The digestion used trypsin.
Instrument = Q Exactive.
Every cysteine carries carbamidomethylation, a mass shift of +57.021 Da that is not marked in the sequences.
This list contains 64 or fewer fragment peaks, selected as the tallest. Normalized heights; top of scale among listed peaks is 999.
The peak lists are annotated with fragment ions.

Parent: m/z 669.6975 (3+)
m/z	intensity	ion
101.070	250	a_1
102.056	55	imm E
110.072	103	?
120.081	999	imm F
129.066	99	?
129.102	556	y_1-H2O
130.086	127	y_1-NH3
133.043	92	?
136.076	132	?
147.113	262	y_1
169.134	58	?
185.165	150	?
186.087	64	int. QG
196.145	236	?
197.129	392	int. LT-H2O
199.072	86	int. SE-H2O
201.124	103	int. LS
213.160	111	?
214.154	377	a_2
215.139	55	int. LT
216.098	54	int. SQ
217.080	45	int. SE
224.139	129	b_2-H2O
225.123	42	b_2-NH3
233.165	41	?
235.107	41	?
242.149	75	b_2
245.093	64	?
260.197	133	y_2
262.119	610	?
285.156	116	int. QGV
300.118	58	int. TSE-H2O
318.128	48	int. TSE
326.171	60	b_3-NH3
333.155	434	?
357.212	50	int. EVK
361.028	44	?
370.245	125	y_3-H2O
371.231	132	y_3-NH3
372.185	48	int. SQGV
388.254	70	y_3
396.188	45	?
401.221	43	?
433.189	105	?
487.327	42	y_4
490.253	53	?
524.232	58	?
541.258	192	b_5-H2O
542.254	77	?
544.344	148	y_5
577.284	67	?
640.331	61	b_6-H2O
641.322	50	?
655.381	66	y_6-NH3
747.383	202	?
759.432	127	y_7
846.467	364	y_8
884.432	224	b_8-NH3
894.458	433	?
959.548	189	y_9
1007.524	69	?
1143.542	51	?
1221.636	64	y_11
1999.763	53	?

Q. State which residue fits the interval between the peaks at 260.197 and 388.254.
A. The spacing of 128.057 matches glutamine (Q), whose residue mass is 128.059.

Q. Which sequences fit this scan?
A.
1) QLTSEVKDFLSSQGVQIK: 0.99
Apparently also in the isolation window: FNAIFGLSDEVK (2+, m/z 670.35): b_2 262.119, b_3 333.155, y_4 490.253, y_5 577.284, y_7 747.383, y_8 894.458